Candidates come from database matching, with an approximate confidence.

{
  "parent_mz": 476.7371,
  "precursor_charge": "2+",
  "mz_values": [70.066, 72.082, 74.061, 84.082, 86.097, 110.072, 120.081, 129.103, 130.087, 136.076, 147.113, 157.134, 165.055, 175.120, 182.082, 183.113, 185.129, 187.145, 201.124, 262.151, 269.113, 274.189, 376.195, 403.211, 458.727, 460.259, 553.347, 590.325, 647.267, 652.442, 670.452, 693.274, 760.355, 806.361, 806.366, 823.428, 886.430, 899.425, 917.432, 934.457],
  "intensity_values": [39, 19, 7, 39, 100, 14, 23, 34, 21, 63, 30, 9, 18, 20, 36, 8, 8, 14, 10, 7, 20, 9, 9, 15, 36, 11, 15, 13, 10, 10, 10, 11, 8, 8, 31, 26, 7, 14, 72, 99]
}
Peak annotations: 147.113 y1; 823.428 y7; 693.274 b6; 806.361 b7; 129.103 y1-H2O; 130.087 y1-NH3; 403.211 y7-H2O++; 70.066 imm. P; 84.082 imm. K-NH3; 86.097 imm. L/I
ID: EPSLDIIK and a calcium ion in place of two protons (+37.947 Da), position not fixed by the fragments
Certainty: speculative
Neutral mass: 951.460 Da

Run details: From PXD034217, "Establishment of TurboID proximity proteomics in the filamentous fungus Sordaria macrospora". Taxon: Sordaria macrospora. Sample details: material: mycelium; medium: Sordaria Westergaard's medium with 50 nM biotin and 40 mg/L arginine; time: 4 days growth; treatment: biotin boost 10 µM, 30 min; extract: biotin affinity purification (Strep-Tactin). Cleaved with trypsin. The instrument was Q Exactive HF. Processing: isotope clusters collapsed and converted to charge 1; other peaks left as measured.